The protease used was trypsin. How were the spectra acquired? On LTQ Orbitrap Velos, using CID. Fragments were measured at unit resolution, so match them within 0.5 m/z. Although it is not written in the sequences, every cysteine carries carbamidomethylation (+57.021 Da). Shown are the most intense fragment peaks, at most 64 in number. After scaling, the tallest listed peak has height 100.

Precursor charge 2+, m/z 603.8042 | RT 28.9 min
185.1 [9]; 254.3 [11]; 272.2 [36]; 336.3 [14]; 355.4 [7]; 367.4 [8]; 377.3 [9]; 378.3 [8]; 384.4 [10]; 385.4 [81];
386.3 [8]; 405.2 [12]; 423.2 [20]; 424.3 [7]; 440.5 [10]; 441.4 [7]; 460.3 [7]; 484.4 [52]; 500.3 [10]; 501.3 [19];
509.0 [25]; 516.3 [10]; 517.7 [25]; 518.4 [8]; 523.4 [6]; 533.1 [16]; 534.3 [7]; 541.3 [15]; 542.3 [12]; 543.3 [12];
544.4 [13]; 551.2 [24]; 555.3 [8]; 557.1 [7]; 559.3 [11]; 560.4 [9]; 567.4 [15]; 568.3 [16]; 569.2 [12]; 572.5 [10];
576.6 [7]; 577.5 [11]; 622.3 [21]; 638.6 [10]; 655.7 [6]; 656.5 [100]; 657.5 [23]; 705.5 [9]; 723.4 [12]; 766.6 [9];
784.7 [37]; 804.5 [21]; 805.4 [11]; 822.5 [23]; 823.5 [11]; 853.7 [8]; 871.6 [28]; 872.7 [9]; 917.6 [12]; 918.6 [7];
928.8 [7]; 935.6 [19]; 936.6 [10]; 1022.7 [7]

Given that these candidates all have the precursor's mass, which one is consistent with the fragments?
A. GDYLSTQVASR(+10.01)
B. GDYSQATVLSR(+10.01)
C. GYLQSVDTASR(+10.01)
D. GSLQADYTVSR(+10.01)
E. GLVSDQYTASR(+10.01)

Answer: B
Match counts for b and y ions: 7 for A, 16 for B, 5 for C, 6 for D and 5 for E.

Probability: 99%
Interpreted peaks:
ion	m/z
y1	185.1
y2	272.2
y3	385.4
y4	484.4
y6	656.5
y7	784.7
y8	871.6
b3	336.3
b4	423.2
b5	551.2
b6	622.3
b7	723.4
b8	822.5
b9	935.6
b10	1022.7
y2-18	254.3
y3-18	367.4
y5-18	567.4
y8-18	853.7
b4-18	405.2
b7-18	705.5
b8-18	804.5
b9-18	917.6
a5	523.4
y3 13C	386.3
b4 13C	424.3
y6 13C	657.5
b8 13C	823.5
y8 13C	872.7
b9 13C	936.6